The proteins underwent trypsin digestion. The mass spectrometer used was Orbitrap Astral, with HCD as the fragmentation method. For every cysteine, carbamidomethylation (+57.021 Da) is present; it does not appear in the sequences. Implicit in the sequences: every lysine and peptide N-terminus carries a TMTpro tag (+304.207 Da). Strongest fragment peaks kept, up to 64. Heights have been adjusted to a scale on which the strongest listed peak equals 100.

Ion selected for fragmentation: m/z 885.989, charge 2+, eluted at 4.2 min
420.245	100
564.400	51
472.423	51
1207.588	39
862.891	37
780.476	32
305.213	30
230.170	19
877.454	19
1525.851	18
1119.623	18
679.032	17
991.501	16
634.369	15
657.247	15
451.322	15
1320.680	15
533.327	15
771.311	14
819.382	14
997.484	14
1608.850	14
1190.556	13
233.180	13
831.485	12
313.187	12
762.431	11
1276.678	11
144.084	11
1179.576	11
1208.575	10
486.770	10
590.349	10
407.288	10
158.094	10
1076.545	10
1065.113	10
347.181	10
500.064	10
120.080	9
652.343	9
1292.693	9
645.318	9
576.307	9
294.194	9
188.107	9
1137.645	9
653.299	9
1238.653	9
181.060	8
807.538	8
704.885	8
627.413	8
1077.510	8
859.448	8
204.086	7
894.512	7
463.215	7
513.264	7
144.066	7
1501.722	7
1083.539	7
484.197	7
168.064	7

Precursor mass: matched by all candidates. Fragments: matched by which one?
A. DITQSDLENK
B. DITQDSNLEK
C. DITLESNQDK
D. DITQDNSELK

D, sequence DITQDNSELK.

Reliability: 99%
What each peak is: 451.322 = y1 | 564.400 = y2 | 780.476 = y4 | 894.512 = y5 | 1238.653 = y8 | 420.245 = b1 | 533.327 = b2 | 634.369 = b3 | 762.431 = b4 | 877.454 = b5 | 991.501 = b6 | 1207.588 = b8 | 1320.680 = b9 | 859.448 = b5-H2O | 1190.556 = b8-NH3 | 1179.576 = a8 | 305.213 = whole tag